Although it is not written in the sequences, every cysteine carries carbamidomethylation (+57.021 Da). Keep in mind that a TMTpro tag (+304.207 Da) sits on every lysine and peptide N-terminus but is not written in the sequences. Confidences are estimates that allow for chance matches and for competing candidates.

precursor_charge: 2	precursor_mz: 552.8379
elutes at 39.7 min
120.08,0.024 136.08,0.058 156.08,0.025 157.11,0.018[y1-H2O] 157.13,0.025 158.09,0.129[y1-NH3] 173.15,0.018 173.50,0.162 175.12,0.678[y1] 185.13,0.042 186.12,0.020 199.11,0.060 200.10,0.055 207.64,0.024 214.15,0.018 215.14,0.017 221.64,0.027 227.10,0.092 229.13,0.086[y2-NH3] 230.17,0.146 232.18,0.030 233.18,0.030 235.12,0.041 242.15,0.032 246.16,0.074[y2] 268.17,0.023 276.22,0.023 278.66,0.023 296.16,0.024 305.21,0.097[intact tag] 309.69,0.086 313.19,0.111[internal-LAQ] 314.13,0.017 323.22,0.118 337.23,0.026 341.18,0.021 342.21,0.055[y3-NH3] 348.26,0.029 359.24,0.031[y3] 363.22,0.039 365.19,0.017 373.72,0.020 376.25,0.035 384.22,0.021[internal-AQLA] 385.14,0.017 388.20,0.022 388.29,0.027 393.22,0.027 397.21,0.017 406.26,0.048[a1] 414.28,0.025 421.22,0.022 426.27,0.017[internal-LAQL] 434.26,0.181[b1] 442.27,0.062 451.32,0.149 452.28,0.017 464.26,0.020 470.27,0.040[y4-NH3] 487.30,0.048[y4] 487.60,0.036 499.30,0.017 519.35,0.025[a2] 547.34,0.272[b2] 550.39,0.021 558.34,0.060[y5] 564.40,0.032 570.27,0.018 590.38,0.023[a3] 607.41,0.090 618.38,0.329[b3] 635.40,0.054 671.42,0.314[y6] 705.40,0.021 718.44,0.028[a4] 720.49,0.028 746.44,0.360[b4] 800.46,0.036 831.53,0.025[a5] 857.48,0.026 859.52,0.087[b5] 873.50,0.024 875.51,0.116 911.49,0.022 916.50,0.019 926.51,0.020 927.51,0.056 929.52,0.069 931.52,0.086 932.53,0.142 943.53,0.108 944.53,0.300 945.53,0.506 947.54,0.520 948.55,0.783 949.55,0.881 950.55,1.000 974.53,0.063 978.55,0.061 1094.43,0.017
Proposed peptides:
1. ELAQLAR (moderate)
2. EIAQLAR (very weak)
Mass alone cannot separate the I and L versions.
Measured neutral mass: 1103.661 Da

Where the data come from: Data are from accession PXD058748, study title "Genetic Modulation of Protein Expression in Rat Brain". The specimen is from Rattus norvegicus. The sample: material: whole brain. Proteins were digested with trypsin. The spectra come from Orbitrap Fusion, and fragmentation was by HCD.